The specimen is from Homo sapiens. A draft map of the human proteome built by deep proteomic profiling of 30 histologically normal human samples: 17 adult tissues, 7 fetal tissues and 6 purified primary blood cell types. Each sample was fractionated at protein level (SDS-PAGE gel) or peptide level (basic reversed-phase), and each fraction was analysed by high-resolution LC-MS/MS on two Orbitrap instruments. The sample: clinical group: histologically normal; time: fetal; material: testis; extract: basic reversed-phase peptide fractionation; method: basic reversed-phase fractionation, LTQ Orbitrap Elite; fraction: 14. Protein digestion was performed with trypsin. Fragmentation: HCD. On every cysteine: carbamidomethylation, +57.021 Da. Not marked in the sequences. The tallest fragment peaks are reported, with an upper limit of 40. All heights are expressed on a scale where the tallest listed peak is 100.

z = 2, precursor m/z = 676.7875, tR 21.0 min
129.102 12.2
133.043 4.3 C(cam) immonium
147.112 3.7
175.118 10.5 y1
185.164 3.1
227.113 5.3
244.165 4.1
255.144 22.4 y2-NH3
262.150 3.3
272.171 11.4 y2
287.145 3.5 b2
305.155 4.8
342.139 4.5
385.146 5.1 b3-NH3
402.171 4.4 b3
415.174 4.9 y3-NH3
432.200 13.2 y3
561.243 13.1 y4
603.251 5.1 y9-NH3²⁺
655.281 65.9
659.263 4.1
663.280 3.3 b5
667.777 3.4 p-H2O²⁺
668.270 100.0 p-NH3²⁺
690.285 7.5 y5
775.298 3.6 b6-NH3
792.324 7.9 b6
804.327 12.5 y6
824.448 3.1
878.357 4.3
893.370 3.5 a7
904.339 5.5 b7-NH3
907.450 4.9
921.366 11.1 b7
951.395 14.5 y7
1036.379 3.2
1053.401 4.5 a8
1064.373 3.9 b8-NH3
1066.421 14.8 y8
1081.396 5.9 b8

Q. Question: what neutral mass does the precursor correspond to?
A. (m/z − 1.00728) × 2 = 1351.560 Da.

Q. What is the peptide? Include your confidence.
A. {"(+43.01)-SRDFNEECPR": 0.99}

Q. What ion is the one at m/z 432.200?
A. m/z 432.200 represents y3, namely the last 3 residues (CPR), charge 1+.